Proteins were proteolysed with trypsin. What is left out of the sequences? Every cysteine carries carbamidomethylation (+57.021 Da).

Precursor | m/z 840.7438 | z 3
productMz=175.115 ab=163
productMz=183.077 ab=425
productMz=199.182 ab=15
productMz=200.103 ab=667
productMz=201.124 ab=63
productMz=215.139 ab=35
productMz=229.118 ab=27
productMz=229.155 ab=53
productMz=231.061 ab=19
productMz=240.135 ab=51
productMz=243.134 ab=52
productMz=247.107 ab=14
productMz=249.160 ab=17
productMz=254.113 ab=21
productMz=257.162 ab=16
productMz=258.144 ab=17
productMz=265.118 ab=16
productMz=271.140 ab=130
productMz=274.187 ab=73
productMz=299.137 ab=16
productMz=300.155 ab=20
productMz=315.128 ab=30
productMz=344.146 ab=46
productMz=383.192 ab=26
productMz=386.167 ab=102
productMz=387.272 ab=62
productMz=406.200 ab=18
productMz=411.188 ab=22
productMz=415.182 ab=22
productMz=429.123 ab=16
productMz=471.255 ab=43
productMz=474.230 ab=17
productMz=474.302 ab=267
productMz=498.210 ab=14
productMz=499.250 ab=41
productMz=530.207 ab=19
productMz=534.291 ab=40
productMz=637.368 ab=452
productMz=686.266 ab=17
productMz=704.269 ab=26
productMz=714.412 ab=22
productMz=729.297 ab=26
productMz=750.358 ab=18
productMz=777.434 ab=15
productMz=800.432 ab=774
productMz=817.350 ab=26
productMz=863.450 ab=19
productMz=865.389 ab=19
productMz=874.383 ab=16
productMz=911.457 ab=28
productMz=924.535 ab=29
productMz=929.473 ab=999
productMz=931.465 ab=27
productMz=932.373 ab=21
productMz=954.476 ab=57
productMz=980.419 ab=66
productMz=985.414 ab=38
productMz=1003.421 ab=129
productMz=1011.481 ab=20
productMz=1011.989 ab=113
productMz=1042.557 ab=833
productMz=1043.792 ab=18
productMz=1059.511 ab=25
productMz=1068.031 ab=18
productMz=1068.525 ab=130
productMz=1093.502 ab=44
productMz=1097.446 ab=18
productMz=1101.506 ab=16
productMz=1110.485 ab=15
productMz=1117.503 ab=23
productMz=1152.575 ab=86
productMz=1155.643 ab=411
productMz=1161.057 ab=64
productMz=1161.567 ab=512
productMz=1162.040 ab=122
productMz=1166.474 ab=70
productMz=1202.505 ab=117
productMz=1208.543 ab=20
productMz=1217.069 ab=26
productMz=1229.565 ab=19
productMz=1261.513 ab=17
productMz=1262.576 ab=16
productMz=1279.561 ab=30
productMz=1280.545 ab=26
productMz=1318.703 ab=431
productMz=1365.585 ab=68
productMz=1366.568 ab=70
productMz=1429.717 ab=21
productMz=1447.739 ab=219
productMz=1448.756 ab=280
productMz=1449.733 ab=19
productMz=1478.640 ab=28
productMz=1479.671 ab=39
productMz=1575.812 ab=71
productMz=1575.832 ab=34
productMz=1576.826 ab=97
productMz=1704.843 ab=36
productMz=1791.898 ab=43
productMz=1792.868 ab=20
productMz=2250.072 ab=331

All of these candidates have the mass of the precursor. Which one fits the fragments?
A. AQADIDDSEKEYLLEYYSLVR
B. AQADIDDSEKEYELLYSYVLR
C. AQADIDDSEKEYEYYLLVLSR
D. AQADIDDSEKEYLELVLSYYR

AQADIDDSEKEYLLEYYSLVR, candidate A.

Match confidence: 0.99
Peak annotations: 183.077 is b2-NH3 | 200.103 is b2 | 201.124 is internal SL | 215.139 is internal LE-CO | 229.118 is internal DI | 231.061 is internal DD | 240.135 is internal EK-H2O | 243.134 is internal LE | 254.113 is b3-NH3 | 257.162 is y2-NH3 | 258.144 is internal EK | 271.140 is b3 | 274.187 is y2 | 300.155 is internal ADI | 315.128 is internal QAD | 344.146 is internal DID | 386.167 is b4 | 387.272 is y3 | 415.182 is internal ADID | 471.255 is a5 | 474.302 is y4 | 499.250 is b5 | 534.291 is internal KEYL | 637.368 is y5 | 729.297 is b7 | 800.432 is y6 | 911.457 is y7-H2O | 929.473 is y7 | 1011.481 is y16²⁺ | 1042.557 is y8 | 1059.511 is y17-NH3²⁺ | 1068.031 is y17²⁺ | 1155.643 is y9 | 1161.057 is y19²⁺ | 1202.505 is b11 | 1318.703 is y10 | 1365.585 is b12 | 1429.717 is y11-H2O | 1447.739 is y11 | 1478.640 is b13 | 1575.832 is y12 | 1791.898 is y14 | 2250.072 is y18